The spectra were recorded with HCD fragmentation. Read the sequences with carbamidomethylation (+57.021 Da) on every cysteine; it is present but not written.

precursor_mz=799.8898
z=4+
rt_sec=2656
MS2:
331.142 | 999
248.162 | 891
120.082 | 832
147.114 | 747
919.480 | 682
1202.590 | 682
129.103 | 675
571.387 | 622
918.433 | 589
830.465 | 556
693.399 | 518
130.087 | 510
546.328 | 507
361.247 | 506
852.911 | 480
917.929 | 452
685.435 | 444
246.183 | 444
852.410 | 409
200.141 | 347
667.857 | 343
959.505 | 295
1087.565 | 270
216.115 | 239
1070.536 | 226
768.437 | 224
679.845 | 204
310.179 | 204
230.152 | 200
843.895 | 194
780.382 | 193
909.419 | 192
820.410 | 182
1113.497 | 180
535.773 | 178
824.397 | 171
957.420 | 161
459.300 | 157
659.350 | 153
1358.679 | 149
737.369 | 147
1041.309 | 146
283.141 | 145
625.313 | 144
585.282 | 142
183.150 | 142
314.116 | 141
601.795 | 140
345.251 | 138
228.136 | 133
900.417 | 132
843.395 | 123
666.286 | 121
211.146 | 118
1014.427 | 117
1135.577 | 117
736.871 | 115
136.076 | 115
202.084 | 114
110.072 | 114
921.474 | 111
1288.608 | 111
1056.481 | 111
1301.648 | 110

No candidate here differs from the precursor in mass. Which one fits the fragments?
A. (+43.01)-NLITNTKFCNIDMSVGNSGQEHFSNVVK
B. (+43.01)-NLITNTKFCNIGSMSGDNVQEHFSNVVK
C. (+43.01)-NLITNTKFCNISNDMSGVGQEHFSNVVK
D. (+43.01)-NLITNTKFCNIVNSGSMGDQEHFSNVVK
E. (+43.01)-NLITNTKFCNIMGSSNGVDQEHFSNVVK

E, peptide (+43.01)-NLITNTKFCNIMGSSNGVDQEHFSNVVK. How many b and y ions does each candidate match? 13 for A, 15 for B, 13 for C, 15 for D and 21 for E.

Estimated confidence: 98%
Matched peaks: {"120.082": "F immonium", "147.114": "y1", "1202.590": "y10", "129.103": "y1-H2O", "918.433": "y17++ isotope", "830.465": "y7", "693.399": "y6", "130.087": "y1-NH3", "546.328": "y5", "852.911": "y16++ isotope", "917.929": "y17++", "246.183": "y2", "852.410": "y16++", "200.141": "NI-CO internal", "959.505": "y8", "1087.565": "y9", "1070.536": "y9-NH3", "679.845": "y12++", "230.152": "y4++", "843.895": "y16-NH3++", "780.382": "y14++", "909.419": "y17-NH3++", "535.773": "y9-NH3++", "459.300": "y4", "1358.679": "y12", "737.369": "y13++ isotope", "625.313": "b10++", "601.795": "y10++", "345.251": "y3", "228.136": "NI internal", "843.395": "y16-H2O++", "1135.577": "b9", "736.871": "y13++", "202.084": "SN internal", "110.072": "H immonium", "1301.648": "y11"}